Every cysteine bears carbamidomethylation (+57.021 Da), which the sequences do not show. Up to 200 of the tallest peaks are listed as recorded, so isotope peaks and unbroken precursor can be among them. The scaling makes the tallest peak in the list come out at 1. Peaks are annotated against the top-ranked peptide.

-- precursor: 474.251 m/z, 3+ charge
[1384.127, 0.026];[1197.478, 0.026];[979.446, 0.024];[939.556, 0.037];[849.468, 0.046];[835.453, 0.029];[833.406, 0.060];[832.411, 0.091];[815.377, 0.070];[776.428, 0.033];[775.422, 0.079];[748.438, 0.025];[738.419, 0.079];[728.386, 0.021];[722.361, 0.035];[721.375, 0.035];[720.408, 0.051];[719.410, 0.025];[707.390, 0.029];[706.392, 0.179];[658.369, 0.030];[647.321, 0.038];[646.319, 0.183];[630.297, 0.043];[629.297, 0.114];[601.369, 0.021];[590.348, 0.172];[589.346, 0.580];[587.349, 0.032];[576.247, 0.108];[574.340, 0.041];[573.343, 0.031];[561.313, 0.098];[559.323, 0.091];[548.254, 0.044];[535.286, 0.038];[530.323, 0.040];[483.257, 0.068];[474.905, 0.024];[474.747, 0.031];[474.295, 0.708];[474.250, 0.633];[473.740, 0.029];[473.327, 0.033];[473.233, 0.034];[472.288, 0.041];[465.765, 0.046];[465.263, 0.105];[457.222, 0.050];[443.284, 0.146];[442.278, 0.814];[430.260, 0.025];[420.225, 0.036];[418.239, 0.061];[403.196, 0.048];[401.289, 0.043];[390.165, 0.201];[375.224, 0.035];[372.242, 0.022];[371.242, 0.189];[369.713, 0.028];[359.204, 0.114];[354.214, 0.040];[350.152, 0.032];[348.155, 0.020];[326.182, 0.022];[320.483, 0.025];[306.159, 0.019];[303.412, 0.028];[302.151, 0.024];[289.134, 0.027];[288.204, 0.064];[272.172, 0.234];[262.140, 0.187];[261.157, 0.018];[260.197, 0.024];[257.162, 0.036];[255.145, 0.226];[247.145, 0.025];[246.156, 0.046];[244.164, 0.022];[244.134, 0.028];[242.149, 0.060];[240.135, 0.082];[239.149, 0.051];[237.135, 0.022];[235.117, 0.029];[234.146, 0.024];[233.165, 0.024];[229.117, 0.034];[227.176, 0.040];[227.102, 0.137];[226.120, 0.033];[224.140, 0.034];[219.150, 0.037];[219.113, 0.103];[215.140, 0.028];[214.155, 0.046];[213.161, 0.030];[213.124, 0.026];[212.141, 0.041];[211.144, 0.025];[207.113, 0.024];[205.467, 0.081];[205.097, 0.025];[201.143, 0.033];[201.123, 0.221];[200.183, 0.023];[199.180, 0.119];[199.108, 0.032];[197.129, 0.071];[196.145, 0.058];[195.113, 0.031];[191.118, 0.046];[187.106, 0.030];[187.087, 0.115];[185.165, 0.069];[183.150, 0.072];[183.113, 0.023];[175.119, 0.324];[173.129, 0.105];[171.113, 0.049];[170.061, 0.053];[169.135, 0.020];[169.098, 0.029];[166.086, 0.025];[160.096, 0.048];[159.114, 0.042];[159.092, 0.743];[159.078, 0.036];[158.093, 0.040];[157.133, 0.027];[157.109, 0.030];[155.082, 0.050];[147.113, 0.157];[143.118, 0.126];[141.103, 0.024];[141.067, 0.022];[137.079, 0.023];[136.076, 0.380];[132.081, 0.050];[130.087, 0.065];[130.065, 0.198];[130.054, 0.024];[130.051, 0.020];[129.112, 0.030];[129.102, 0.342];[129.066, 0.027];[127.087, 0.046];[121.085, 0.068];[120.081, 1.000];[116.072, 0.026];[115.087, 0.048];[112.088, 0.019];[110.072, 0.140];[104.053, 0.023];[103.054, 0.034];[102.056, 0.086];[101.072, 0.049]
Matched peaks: y1 +R 175.119 | y2 +P 272.172 | y3 +V 371.242 | y4 +A 442.278 | y5 +F 589.346 | y6 +W 775.422 | b2 +KQ 257.162 | b3 +P 354.214 | b4 +E 483.257 | b5 +Y 646.319 | y1-H2O 157.109 | y1-NH3 158.093 | y2-NH3 255.145 | b2-H2O 239.149 | b2-NH3 240.135 | b2-H2O++ 120.081 | b3-NH3++ 169.098 | b5-NH3 629.297 | b6-NH3 815.377 | prec+++ 474.250 | int AV-CO 143.118 | int VP-CO 169.135 | int AV 171.113 | int FA-CO 191.118 | int VP 197.129 | int PE-CO 199.108 | int FA 219.113 | int QP 226.120 | int PE 227.102 | int YW 350.152 | int PEY 390.165 | int PEYW 576.247 | Imm-Q 101.072 | Imm-E 102.056 | Imm-R-NH3 112.088 | Imm-R 129.112 | Imm-Y 136.076 | Imm-W 159.092 | Imm-Y isotope 137.079 | Imm-W isotope 160.096 | y3 isotope 372.242 | y4 isotope 443.284 | y5 isotope 590.348 | b5-NH3 isotope 630.297 | b5 isotope 647.321 | y6 isotope 776.428
Possible identities:
#1 KQPEYWFAVPR, confident
Elemental formula: C69H97N17O16
Bonds covered: 9 of 10
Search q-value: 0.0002
Protein: Nuclear receptor coactivator 7 (NCOA7, Q8NI08)
Organism: Homo sapiens
Residues the ladder does not order: K1-Q2

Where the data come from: The biological material was derived from Homo sapiens. Sample conditions: material: cells; extract: anti-Flag immunoprecipitation. Proteolysis was carried out with trypsin. Instrument used: Q Exactive HF. Fragmentation used: HCD.